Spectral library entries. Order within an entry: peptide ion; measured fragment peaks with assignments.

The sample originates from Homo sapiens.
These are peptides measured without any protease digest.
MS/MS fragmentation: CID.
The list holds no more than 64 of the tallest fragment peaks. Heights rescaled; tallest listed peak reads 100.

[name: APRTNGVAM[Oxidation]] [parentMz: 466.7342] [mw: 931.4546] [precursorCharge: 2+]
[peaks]
138.055 (1);
149.026 (1);
151.123 (2);
151.130 (10);
161.998 (1);
166.045 (1);
166.053 (30) (y1);
173.092 (7) (y2-CH4SO);
178.253 (37);
181.801 (1);
198.161 (1);
235.118 (2);
237.090 (54) (y2);
237.104 (1);
314.200 (4);
325.197 (2) (b3);
336.159 (1) (y3);
373.724 (13);
375.206 (4) (b8-H2O++);
380.129 (1);
382.729 (37);
384.211 (2) (b8++);
393.180 (2) (y4);
417.215 (1);
425.730 (4);
426.222 (2);
430.750 (2);
431.215 (5) (y8++);
434.737 (6) (precursor-CH4SO++);
448.769 (1);
448.815 (7);
449.072 (1);
449.115 (8);
449.215 (10);
449.723 (5);
484.829 (1);
496.199 (1);
502.826 (1);
530.338 (2);
540.290 (4) (b5);
597.309 (4) (b6);
608.269 (4) (y6);
627.391 (12);
668.377 (1);
679.355 (2) (b7-NH3);
696.378 (100) (b7);
696.449 (2);
749.406 (2) (b8-H2O);
750.388 (10) (b8-NH3);
767.415 (82) (b8);
811.588 (1)
//
Conf.: 99%